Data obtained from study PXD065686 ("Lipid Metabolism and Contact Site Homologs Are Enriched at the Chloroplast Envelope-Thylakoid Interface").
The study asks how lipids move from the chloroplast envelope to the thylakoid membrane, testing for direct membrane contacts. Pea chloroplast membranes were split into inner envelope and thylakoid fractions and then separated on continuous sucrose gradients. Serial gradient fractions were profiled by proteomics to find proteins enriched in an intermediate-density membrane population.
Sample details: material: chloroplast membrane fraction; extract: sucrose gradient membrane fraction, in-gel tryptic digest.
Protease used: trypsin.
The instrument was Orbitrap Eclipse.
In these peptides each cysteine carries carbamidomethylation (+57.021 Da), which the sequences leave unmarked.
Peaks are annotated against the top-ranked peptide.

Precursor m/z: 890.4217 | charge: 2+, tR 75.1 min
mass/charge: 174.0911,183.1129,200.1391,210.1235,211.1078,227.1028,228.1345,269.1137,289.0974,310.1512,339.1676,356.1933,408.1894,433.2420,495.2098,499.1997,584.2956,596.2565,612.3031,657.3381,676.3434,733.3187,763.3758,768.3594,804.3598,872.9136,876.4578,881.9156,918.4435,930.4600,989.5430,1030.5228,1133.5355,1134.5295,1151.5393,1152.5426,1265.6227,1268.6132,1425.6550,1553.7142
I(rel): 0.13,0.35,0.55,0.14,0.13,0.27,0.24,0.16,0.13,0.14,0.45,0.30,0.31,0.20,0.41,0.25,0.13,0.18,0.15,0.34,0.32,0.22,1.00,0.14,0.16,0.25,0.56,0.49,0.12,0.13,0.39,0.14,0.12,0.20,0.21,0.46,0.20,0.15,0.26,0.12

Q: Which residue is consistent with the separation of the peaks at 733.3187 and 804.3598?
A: The spacing of 71.0411 matches alanine (A), whose residue mass is 71.0371.

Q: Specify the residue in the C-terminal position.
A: Tyrosine, Y.

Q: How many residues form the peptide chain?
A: It has 15 residues.

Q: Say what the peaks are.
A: y2 (269.1137); y4 (495.2098); y5 (596.2565); y6 (733.3187); y7 (804.3598); y10 (1151.5393); b2 (228.1345); b3 (356.1933); y10-H2O (1133.5355); b2-H2O (210.1235); b2-NH3 (211.1078); b3-NH3 (339.1676); b4-NH3 (499.1997); b11-NH3 (1268.6132); a2 (200.1391); parent-NH3²⁺ (881.9156); int. PE (227.1028); int. QC (289.0974); int. AHT (310.1512)

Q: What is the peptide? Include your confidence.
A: QVQCISFIAHTPESY
ID confidence: 99%
Alternative assignments: nothing close

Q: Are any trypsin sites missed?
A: No, none.